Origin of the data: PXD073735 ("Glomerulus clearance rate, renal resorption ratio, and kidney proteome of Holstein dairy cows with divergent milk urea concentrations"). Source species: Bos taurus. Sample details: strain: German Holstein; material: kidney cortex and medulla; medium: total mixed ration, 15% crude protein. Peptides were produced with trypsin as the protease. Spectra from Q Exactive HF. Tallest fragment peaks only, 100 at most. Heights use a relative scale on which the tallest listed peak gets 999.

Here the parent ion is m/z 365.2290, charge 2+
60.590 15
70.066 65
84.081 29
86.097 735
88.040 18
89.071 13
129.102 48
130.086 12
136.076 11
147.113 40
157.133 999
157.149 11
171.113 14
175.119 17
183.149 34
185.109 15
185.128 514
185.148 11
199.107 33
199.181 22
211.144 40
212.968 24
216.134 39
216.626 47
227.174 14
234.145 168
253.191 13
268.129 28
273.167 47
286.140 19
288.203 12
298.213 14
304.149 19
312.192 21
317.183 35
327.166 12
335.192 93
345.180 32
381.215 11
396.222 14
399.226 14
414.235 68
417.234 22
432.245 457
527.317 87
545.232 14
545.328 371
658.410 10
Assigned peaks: 147.113 y1; 234.145 y2; 335.192 y3; 432.245 y4; 216.626 y4^2; 545.328 y5; 273.167 y5^2; 658.410 y6; 185.128 b2; 298.213 b3; 129.102 y1-18; 130.086 y1-17; 216.134 y2-18; 317.183 y3-18; 414.235 y4-18; 527.317 y5-18; 157.133 a2; 171.113 internal-PT-28; 183.149 internal-LP-28; 199.107 internal-PT; 199.181 internal-IL-28; 211.144 internal-LP; 227.174 internal-IL; 268.129 internal-PTS-18; 286.140 internal-PTS; 312.192 internal-LPT; 399.226 internal-LPTS; 70.066 Imm-P; 84.081 Imm-K-17; 86.097 Imm-L/I
Interpretation: AILPTSK - 99%
Modified residues: none
Theoretical neutral mass: 728.4432 Da
Explained intensity: 94%
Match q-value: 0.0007
Protein match: PGM2 protein (PGM2, A6QQ11)
Position in protein: 549-555
Protein's organism: Bos taurus
Observed mass: 728.443 Da